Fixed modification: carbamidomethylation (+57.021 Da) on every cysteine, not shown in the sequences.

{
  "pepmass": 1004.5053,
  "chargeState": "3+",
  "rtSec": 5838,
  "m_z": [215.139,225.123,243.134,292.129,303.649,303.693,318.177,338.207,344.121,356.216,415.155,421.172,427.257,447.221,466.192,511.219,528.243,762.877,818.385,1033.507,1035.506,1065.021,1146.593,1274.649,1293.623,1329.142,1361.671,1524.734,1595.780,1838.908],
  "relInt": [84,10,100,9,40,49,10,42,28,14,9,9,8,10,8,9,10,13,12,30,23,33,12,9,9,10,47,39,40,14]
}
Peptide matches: {"ELLANNDIYQEIAYSQLSKEELENGK": "very likely"}
Modified residues: none; Theoretical neutral mass: 3010.4771 Da; Share of listed intensity explained: 77%; Bonds covered: 13 of 25; Source protein: ABC transporter ATP-binding protein (IGS65_003585, A0AAX1K4C0); Location: 575-600; Taxon: Streptococcus mutans; Observed mass: 3010.494 Da; Residues whose order the peaks leave open: E1-L2, N5-I8, Y9-I12, S18-K19, E20-L22, N24-K26
Interpreted peaks: 215.14 [a2]; 225.12 [b2-H2O]; 243.13 [b2]; 292.13 [int. YQ]; 318.18 [y3]; 338.21 [b3-H2O]; 344.12 [int. NND]; 356.22 [b3]; 415.16 [int. ANND]; 421.17 [int. YQE]; 427.26 [b4]; 447.22 [y4]; 762.88 [y13 2+]; 818.39 [y7]; 1033.51 [y9]; 1065.02 [y18 2+]; 1146.59 [y10]; 1274.65 [y11]; 1361.67 [y12]; 1524.73 [y13]; 1595.78 [y14]

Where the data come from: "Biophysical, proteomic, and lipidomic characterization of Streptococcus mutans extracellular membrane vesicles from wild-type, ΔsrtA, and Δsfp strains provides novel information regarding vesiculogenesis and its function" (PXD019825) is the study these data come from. The sample derives from Streptococcus mutans serotype C. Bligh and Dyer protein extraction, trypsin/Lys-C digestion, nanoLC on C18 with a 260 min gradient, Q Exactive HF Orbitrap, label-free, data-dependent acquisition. Sample details: material: cytoplasmic membrane; medium: Terleckyj defined medium; genotype: wild type. The proteins were cleaved with trypsin. Acquired on Q Exactive HF.